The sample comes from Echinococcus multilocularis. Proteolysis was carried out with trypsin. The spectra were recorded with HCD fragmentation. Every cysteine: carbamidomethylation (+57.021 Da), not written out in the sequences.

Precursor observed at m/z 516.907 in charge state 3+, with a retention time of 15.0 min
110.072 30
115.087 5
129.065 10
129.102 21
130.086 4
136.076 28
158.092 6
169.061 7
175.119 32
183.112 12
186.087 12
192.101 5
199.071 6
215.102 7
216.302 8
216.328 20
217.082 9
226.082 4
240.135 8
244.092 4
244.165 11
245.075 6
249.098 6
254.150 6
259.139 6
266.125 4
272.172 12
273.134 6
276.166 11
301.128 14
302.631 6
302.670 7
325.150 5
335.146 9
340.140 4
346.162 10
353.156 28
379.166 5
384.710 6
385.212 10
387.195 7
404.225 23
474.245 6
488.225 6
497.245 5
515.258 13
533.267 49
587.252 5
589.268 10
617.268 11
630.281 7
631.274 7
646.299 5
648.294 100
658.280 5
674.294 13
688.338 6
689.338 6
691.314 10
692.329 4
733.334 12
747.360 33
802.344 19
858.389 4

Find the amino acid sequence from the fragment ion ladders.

Converting the precursor at m/z 516.907 (3+) to neutral mass gives 1547.699 Da.

y ladder, starting at 19.018 for water plus a proton, read from the C-terminus:
y1 175.119: +156.101 = R
y2 276.166: +101.047 = T
y3 404.225: +128.059 = Q
y4 533.267: +129.042 = E
y5 648.294: +115.027 = D
y6 747.360: +99.066 = V
Difference between MH+ and the last y ion: 801.35 = a gap, not read here

The b ladder begins at 1.007 (a proton) and is read from the N-terminus:
b? 353.156: +352.149 = a gap, not read here
b? 617.268: +264.112 = tentatively T + Y, order unknown
b? 674.294: +57.026 = G
b? 802.344: +128.050 = Q

Putting the steps together: [gap 352.149][gap 264.112]GQVDEQTR. This is not a full sequence.

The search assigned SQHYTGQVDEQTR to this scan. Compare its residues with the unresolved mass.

The gap of 352.149 is SQH, calculated 352.150.
The gap of 264.112 is YT, calculated 264.111.
The peptide's calculated mass is 1547.696 Da.

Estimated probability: 0.99
Annotated peaks:
y(1)+	175.119
y(2)+	276.166
y(3)+	404.225
y(4)+	533.267
y(5)+	648.294
y(6)+	747.360
b(3)+	353.156
b(5)+	617.268
b(6)+	674.294
b(7)+	802.344
y(1)-NH3+	158.092
y(2)-NH3+	259.139
y(3)-NH3+	387.195
y(4)-H2O+	515.258
y(5)-H2O+	630.281
y(5)-NH3+	631.274
y(7)-NH3+	858.389
b(2)-NH3+	199.071
b(3)-H2O+	335.146
a(5)+	589.268
internal GQ	186.087
internal VD	215.102
internal DE-CO	217.082
internal DE	245.075
internal QH	266.125
internal HY-CO	273.134
internal HY	301.128
imm H	110.072
imm Y	136.076